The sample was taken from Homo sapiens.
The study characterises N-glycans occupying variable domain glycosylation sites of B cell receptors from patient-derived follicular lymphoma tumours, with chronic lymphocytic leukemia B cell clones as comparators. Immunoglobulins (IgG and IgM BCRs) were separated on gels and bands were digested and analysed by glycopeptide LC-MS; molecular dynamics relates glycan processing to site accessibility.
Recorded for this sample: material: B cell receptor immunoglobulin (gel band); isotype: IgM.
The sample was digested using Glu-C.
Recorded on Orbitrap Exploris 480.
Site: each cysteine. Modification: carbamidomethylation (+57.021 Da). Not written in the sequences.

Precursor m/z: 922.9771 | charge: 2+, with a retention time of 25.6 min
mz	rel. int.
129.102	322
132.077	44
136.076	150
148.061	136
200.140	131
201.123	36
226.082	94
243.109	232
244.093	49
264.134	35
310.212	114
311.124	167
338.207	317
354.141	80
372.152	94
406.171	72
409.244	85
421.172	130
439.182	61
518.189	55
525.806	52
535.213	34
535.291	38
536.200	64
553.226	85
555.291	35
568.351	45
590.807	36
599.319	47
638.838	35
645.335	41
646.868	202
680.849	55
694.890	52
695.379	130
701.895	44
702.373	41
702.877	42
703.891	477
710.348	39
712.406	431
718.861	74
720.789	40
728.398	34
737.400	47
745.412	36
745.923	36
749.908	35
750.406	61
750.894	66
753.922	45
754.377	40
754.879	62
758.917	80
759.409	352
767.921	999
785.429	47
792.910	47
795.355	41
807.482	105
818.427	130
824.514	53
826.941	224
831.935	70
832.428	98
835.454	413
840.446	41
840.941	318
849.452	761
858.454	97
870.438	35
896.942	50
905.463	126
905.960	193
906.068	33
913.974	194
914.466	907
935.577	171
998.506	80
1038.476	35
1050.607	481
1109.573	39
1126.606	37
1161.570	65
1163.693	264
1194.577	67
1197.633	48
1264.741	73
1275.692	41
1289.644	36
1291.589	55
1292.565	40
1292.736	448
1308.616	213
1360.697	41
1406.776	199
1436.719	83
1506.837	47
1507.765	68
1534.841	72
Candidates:
#1 (-17.03)-QLIAKNRKDIENQYE | 0.99
Monoisotopic mass: 1843.9428 Da
Precursor mass error: -1.7 ppm
Share of listed intensity explained: 71%
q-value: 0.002
Taxon: Homo sapiens
Observed mass: 1843.940 Da
Order not shown by the fragments: Q1-I3
Fragment ions:
immonium Y 136.076
y1 148.061
int(AK) 200.140
int(EN-H2O) 226.082
int(NQ) 243.109
int(EN) 244.093
a3 310.212
y2 311.124
b3 338.207
int(ENQ-H2O) 354.141
int(ENQ) 372.152
int(NQY) 406.171
b4 409.244
y3-H2O 421.172
y3 439.182
b9++ 525.806
y4-H2O 535.213
y4-NH3 536.200
y4 553.226
b11++ 646.868
b12-H2O++ 694.890
b12-NH3++ 695.379
b12++ 703.891
y11-NH3++ 710.348
y11++ 718.861
y12++ 754.377
y12++ iso1 754.879
b13-H2O++ 758.917
b13-NH3++ 759.409
b13++ 767.921
y6 795.355
b7 807.482
b14-H2O++ 840.446
b14-NH3++ 840.941
b14++ 849.452
y14-H2O++ 858.454
prec-H2O++ 913.974
prec-NH3++ 914.466
b8 935.577
y8 1038.476
b9 1050.607
b10 1163.693
y9 1194.577
a11 1264.741
y10-NH3 1291.589
b11 1292.736
y10 1308.616
b12 1406.776
y11 1436.719
a13 1506.837
b13 1534.841